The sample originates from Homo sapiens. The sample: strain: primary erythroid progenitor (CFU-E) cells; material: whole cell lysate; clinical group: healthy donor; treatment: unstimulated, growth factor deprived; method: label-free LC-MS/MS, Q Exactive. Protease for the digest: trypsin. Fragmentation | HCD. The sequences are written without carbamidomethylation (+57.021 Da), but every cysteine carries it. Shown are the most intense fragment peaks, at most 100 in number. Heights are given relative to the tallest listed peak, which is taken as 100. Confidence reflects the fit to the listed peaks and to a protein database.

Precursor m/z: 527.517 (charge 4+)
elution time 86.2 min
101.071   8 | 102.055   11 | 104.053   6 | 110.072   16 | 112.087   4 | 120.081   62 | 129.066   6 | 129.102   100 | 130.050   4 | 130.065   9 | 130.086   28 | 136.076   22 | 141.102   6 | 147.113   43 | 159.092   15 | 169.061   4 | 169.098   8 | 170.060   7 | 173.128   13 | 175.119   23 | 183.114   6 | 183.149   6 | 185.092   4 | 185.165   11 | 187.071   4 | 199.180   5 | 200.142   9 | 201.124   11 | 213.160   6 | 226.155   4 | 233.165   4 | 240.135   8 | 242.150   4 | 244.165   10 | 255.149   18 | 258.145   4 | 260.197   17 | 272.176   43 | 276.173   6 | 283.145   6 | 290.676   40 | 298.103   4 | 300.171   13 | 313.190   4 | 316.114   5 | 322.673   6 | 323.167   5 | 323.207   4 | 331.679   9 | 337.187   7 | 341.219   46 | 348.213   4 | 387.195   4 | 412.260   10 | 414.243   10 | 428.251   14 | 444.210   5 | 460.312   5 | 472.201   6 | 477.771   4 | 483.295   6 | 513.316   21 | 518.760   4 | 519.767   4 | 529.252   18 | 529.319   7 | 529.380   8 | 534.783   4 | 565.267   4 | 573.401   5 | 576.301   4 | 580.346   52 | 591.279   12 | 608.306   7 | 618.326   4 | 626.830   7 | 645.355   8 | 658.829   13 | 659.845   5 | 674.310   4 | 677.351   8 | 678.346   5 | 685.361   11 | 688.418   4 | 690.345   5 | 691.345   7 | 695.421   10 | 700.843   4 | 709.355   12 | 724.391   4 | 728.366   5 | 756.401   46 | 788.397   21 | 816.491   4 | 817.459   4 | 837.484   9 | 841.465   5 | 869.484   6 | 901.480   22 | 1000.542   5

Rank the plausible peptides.
1) FKEGEVTTM(ox)NHEDLSLLK | high

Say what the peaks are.
immonium E 102.06 | immonium M 104.05 | immonium H 110.07 | immonium F 120.08 | y1-18 129.10 | y1-17 130.09 | y1 147.11 | y2 260.20 | b2 276.17 | internal-EGE-18 298.10 | internal-EGE 316.11 | b3-18 387.20 | internal-KEGE 444.21 | y4 460.31 | y8^2 477.77 | y9^2 534.78 | y5 573.40 | b5 591.28 | y10^2 608.31 | y11-64^2 626.83 | y11^2 658.83 | y12-64^2 677.35 | y6 688.42 | b6 690.35 | y12-17^2 700.84 | y12^2 709.36 | y7 817.46